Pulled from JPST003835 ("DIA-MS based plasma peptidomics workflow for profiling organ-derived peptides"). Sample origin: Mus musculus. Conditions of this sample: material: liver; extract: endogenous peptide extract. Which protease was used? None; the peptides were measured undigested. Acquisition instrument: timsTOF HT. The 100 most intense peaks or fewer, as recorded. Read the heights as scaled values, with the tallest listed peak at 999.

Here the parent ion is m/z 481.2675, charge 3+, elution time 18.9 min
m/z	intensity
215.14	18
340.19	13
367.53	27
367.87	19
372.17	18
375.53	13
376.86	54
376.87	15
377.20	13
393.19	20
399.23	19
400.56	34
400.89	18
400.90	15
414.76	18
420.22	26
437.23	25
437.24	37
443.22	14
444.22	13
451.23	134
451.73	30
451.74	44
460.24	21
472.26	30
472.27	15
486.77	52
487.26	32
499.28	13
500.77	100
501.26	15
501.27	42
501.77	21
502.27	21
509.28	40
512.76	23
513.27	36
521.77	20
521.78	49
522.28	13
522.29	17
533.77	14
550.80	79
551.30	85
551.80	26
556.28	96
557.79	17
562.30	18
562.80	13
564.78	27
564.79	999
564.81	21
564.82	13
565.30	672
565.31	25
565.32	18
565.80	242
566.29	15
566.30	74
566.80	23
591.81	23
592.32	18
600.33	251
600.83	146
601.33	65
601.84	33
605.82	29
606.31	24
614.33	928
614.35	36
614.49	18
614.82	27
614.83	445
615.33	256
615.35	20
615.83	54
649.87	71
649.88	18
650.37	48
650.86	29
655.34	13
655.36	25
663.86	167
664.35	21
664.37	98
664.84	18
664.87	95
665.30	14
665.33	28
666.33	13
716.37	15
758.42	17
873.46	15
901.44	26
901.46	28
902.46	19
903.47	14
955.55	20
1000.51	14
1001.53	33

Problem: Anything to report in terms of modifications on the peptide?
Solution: No modifications to list.

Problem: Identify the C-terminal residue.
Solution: P = proline.

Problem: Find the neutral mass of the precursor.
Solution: That works out to 1440.781 Da: (m/z − 1.00728) × 3.

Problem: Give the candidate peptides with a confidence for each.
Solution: NAWHRVHVQVVP [high, 99%]

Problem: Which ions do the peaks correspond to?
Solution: b9^2 = 564.79 | b10^2 = 614.33 | b9^2 13C = 565.30 | b9^2 13C2 = 565.80 | b11^2 = 663.86 | b7^2 = 451.23 | b8^2 = 500.77 | b11^2 13C = 664.37 | b9-NH3^2 = 556.28 | b11^2 13C2 = 664.87 | b9^2 13C3 = 566.30 | b8^2 13C = 501.27 | b7^2 13C = 451.73 | b10-NH3^2 = 605.82 | b7 = 901.46 | b5 = 665.33 | y2 = 215.14 | b3 = 372.17 | a7 = 873.46 | b8 = 1000.51 | b5 13C = 666.33 | b11-NH3^2 = 655.34

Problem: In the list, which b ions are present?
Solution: b3, b5, b7, b8, b9, b10 and b11.